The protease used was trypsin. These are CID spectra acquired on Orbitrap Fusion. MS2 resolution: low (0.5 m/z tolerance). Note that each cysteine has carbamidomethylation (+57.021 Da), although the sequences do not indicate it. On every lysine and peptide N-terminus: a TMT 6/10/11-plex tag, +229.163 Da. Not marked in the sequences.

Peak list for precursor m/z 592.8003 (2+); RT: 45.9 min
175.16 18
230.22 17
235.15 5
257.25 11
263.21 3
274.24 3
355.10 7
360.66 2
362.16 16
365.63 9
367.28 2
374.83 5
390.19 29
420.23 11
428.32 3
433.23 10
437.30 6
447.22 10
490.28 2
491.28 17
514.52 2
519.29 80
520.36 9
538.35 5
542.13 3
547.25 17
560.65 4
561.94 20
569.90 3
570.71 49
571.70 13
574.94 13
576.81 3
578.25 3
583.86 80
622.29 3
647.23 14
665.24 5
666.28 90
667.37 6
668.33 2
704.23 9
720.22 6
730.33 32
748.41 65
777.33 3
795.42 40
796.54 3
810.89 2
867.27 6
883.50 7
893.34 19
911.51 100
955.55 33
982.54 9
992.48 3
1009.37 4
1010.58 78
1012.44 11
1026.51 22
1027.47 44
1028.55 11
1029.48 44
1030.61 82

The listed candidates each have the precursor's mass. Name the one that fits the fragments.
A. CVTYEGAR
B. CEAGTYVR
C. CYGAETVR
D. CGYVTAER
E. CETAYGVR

B; CEAGTYVR. Matched b and y ions per candidate: 4 for A, 12 for B, 8 for C, 8 for D and 8 for E.

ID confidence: high, 99%
Assigned peaks: y1 = 175.16; y2-NH3 = 257.25; y2 = 274.24; a1 = 362.16; b1 = 390.19; y3-NH3 = 420.23; y3 = 437.30; a2 = 491.28; b2 = 519.29; b2 isotope = 520.36; y4 = 538.35; y5-NH3 = 578.25; parent-H2O++ = 583.86; b4 = 647.23; y6 = 666.28; y6 isotope = 667.37; b5-H2O = 730.33; b5 = 748.41; y7-H2O = 777.33; y7 = 795.42; y7 isotope = 796.54; a6 = 883.50; b6-H2O = 893.34; b6 = 911.51; a7 = 982.54; b7-H2O = 992.48; b7 = 1010.58